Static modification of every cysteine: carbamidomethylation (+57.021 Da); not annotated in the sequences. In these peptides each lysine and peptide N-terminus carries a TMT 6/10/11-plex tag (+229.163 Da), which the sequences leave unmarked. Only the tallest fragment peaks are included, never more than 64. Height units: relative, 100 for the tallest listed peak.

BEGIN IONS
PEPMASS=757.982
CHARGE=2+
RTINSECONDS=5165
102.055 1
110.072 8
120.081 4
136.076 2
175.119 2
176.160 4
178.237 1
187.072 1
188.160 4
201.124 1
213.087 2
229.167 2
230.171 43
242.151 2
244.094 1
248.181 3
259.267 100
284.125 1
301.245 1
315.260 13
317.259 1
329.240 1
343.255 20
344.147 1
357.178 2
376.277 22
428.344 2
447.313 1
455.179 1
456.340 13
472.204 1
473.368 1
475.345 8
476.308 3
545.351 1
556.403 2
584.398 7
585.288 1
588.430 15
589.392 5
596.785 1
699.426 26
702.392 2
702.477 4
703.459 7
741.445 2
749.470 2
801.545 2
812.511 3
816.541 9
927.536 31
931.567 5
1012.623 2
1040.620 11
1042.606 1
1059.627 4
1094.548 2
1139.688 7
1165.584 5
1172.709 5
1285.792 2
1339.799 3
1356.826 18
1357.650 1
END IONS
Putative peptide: LLQDIDLVK
Conf.: very strong
Chemical formula: C64[13C]8H125N13[15N]2O19
Calculated monoisotopic mass: 1513.9485 Da
Bond coverage: 8 of 8
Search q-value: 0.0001
Protein match: DNA-directed RNA polymerase subunit beta' (rpoC, P37871)
Location: 178-186
Measured neutral mass: 1513.949 Da
Fragment ions: whole tag at 230.171, internal LQ at 242.151, internal QD at 244.094, a1 at 315.260, b1 at 343.255, internal DID at 344.147, internal LQD at 357.178, y1 at 376.277, a2 at 428.344, b2 at 456.340, internal QDID at 472.204, y2 at 475.345, a3 at 556.403, b3 at 584.398, y3 at 588.430, b4 at 699.426, y4 at 703.459, precursor-NH3 2+ at 749.470, b5 at 812.511, y5 at 816.541, b6 at 927.536, y6 at 931.567, a7 at 1012.623, b7 at 1040.620, y7-NH3 at 1042.606, y7 at 1059.627, b8 at 1139.688, y8 at 1172.709

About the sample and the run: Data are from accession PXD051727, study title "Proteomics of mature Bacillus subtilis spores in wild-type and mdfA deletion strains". In terms of species, the sample is from Bacillus subtilis PY79. Recorded for this sample: strain: PY79; material: mature spores; extract: high pH reversed-phase peptide fraction; fraction: 4. Cleavage enzyme: trypsin. Recorded on Orbitrap Fusion.